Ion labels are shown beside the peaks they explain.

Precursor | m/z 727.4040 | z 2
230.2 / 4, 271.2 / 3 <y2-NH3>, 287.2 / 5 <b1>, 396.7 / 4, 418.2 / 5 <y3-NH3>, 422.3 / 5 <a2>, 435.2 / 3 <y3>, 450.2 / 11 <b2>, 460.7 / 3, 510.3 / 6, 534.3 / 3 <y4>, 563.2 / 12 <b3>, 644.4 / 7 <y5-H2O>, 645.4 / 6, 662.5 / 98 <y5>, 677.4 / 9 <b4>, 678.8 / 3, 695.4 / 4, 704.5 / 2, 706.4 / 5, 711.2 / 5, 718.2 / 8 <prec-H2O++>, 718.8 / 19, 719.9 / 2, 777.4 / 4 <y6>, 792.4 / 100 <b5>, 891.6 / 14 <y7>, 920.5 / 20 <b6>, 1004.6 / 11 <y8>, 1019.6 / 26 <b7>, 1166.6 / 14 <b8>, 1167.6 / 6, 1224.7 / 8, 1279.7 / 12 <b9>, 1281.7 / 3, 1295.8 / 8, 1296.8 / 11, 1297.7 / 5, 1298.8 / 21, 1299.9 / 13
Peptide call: [+229.1629]-GYLNDQVFLR - firm
Modified residues: a TMT 6/10/11-plex tag on the N-terminus; Formula: C64[13C]4H105N16[15N]O18; Precursor mass error: +0.4 ppm; Matched intensity: 73%; Cleavages seen: 9 of 9; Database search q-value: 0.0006; Source protein: Alpha-actinin A (PAPYR_10900, A0ABQ8U4V7); Location: 1166-1175; Taxon: Paratrimastix pyriformis; Cleavage: one end was not made by the enzyme

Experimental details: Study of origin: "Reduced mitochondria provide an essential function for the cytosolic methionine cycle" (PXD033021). Sample source (organism): Paratrimastix pyriformis. Experimental condition: material: cells; tmt channels: differential centrifugation subcellular fractions (LOPIT). Proteins were digested with trypsin. Spectra were recorded on Orbitrap Fusion using CID fragmentation. Fragments were measured at unit resolution, so match them within 0.5 m/z.